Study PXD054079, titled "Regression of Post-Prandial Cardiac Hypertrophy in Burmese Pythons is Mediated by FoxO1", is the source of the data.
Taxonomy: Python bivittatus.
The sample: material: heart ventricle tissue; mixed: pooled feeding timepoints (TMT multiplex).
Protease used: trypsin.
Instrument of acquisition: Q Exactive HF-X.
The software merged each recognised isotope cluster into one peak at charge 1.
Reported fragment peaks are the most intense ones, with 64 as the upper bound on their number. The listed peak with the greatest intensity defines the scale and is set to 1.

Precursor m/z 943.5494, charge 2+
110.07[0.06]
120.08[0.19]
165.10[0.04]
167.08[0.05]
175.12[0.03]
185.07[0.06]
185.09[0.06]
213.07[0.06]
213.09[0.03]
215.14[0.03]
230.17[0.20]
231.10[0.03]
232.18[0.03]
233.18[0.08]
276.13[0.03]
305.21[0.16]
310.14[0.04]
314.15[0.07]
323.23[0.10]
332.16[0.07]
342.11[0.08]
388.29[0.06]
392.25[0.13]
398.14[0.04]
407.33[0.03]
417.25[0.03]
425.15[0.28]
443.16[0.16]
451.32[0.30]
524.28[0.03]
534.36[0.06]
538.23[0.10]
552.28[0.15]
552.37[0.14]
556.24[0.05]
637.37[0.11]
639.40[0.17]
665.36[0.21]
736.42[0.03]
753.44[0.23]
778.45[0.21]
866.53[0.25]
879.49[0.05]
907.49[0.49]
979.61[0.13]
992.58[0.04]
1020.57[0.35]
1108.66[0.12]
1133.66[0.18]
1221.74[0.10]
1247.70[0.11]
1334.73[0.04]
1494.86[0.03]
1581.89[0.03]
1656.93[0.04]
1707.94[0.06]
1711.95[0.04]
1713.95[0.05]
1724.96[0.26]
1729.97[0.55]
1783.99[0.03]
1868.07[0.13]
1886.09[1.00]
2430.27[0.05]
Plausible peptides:
  (+304.21)-SC(+57.02)ILEILNSTK(+304.21) [confident, 99%]
Monoisotopic mass: 1885.0840 Da; Precursor mass error: +0.1 ppm; Cleavages seen: 10 of 10; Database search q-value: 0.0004; Species: Python bivittatus; Measured neutral mass: 1885.084 Da; Order not shown by the fragments: none
Assignments:
305.21 → intact tag
392.25 → b1
451.32 → y1
524.28 → a2
534.36 → y2-H2O
552.28 → b2
552.37 → y2
637.37 → a3
639.40 → y3
665.36 → b3
736.42 → y4-NH3
753.44 → y4
778.45 → b4
866.53 → y5
879.49 → a5
907.49 → b5
979.61 → y6
992.58 → a6
1020.57 → b6
1108.66 → y7
1133.66 → b7
1221.74 → y8
1247.70 → b8
1334.73 → b9
1494.86 → y10
1886.09 → prec